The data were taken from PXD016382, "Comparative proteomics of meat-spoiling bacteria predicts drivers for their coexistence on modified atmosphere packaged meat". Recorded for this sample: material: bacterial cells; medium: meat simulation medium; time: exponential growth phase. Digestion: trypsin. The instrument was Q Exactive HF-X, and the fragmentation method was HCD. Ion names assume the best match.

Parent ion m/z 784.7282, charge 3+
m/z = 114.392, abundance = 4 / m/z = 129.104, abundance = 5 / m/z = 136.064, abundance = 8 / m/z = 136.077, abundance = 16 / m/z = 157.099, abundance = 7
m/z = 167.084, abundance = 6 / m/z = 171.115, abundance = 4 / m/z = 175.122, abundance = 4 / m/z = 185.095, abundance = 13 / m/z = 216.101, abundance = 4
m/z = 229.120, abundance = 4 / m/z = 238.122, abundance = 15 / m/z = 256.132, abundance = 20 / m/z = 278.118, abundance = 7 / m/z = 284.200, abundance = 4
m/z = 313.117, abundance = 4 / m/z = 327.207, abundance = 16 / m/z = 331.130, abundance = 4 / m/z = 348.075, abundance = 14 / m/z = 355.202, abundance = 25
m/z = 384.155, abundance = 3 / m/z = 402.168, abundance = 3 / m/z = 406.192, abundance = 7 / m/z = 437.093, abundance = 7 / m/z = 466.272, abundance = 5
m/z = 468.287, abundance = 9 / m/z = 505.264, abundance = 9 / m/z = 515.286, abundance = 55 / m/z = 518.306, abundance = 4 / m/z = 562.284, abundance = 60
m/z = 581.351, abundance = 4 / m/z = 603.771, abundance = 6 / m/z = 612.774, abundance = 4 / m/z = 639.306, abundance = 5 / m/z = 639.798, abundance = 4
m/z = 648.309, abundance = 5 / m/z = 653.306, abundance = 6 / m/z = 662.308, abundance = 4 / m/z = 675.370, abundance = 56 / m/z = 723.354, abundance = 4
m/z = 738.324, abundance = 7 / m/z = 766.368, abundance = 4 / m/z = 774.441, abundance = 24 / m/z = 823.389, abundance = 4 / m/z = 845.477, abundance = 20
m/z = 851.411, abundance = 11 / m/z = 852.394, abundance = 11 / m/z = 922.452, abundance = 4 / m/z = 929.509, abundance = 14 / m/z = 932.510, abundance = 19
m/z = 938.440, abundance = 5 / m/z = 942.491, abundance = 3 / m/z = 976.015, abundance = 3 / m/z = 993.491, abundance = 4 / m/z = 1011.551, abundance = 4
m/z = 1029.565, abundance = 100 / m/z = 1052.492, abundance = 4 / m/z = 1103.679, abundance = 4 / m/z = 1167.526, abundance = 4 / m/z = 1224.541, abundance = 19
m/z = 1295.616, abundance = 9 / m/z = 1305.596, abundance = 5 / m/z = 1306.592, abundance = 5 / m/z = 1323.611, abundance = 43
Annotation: y1 +R 175.122 | y3 +C(+57.02)A 406.192 | y4 +V 505.264 | y5 +G 562.284 | y6 +I 675.370 | y7 +V 774.441 | y8 +A 845.477 | y9 +S 932.510 | y10 +P 1029.565 | y10(2+) 515.286 | y20(2+) 976.015 | b3 +GGT 216.101 | b4 +D 331.130 | b5 +A 402.168 | b9 738.324 | b10 +I 851.411 | b11 +S 938.440 | b12 +N 1052.492 | b13 +N(+0.98) 1167.526 | b14 +G 1224.541 | b14(2+) 612.774 | b15 +V 1323.611 | b15(2+) 662.308 | y10-H2O 1011.551 | b4-H2O 313.117 | b5-H2O 384.155 | b14-H2O(2+) 603.771 | b15-H2O 1305.596 | b15-NH3 1306.592 | b15-H2O(2+) 653.306 | a15 1295.616 | internal GV-CO 129.104 | internal GV 157.099 | internal PS-H2O 167.084 | internal AV 171.115 | internal PS 185.095 | internal PSA-H2O 238.122 | internal PSA 256.132 | internal AVI 284.200 | internal VPSA 355.202 | internal PSAVI 468.287
Peptide: GGTDAGAAHISNN(+0.98)GVPSAVIGVC(+57.02)AR, 95%
Modifications: deamidation on N13 and carbamidomethylation on C23; Molecular formula: C96H158N32O35S; Theoretical neutral mass: 2351.1288 Da; Error: +14.4 ppm; Explained intensity: 80%; Neutral mass: 2351.163 Da; Order taken from the database: G1-T3, G6-H9, C23-A24